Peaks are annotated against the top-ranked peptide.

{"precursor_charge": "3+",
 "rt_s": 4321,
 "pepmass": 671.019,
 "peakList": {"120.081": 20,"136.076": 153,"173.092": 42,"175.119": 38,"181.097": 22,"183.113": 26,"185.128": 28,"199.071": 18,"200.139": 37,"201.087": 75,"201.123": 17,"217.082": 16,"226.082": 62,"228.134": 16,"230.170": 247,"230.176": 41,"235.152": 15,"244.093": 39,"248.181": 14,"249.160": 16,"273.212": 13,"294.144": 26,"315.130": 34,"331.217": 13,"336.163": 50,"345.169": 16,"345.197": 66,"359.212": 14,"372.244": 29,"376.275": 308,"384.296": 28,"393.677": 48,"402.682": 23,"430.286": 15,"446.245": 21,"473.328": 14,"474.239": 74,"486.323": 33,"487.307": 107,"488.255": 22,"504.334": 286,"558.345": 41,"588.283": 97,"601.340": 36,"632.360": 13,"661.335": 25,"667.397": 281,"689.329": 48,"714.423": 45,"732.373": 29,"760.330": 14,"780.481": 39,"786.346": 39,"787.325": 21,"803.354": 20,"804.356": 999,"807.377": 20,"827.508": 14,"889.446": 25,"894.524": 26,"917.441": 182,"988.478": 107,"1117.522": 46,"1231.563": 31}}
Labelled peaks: Imm-Y = 136.076; int AE-CO = 173.092; int IA = 185.128; int TD-H2O = 199.071; int NL-CO = 200.139; int AE = 201.087; int TD = 217.082; int EN-H2O = 226.082; int NL = 228.134; tag ion = 230.170; int EN = 244.093; int AEN = 315.130; b(1)+ = 345.197; y(1)+ = 376.275; a(2)+ = 446.245; b(2)+ = 474.239; y(2)-H2O+ = 486.323; y(2)-NH3+ = 487.307; y(2)+ = 504.334; b(3)+ = 588.283; a(4)+ = 661.335; y(3)+ = 667.397; b(4)+ = 689.329; y(4)+ = 780.481; b(5)-H2O+ = 786.346; b(5)-NH3+ = 787.325; b(5)+ = 804.356; a(6)+ = 889.446; y(5)+ = 894.524; b(6)+ = 917.441; b(7)+ = 988.478; b(8)+ = 1117.522; b(9)+ = 1231.563
Proposed peptides:
1. [TMT6plex]-DENTDIAENLYQK[TMT6plex], 0.99
Mods: a TMT 6/10/11-plex tag on the N-terminus and a TMT 6/10/11-plex tag on K13
Intensity explained: 83%
Cleavages seen: 12 of 12
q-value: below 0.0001
From protein: Glycoprotein-N-acetylgalactosamine 3-beta-galactosyltransferase 1 (C1GALT1, Q9NS00)
Location: 74-86
Stretches of unproven order: none

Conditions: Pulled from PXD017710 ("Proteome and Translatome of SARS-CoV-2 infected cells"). Species of origin: Homo sapiens. Experimental condition: run type: fraction series; material: cells; fraction: 2. Digest: trypsin. Tandem mass spectra were obtained on Q Exactive HF by means of HCD fragmentation.